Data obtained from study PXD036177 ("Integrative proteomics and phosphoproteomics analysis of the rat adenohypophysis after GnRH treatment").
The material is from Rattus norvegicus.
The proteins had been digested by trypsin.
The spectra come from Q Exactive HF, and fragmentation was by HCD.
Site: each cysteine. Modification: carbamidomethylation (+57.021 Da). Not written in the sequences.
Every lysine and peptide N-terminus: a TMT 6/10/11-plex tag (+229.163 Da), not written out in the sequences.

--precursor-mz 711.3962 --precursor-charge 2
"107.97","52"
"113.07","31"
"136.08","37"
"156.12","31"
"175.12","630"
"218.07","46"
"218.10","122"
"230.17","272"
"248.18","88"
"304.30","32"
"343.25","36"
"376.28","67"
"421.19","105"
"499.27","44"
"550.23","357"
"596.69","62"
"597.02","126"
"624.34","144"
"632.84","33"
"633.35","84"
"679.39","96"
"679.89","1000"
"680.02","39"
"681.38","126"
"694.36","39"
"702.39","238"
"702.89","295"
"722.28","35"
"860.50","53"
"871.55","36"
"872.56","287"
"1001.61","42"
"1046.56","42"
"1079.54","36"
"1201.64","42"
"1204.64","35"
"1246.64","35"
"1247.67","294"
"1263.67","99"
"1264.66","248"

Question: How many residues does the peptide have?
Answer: It contains 8 residues.

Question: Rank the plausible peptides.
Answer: IKGDEMDR (99%)

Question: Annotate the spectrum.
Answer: 175.12 y1, 421.19 y3, 550.23 y4, 722.28 y6, 1079.54 y7, 343.25 b1, 872.56 b4, 1001.61 b5, 1247.67 b7, 624.34 b7^2, 702.39 precursor-18^2, 702.89 precursor-17^2, 230.17 whole tag

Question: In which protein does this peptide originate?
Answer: Methionine--tRNA ligase, cytoplasmic (Mars1, D3Z941), residues 730 to 737.

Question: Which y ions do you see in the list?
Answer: y1, y3, y4, y6 and y7.

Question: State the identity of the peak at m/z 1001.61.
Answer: That's b5 at m/z 1001.61, in other words the first 5 residues (IKGDE), charge 1+.

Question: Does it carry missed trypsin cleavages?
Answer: 1, after K2.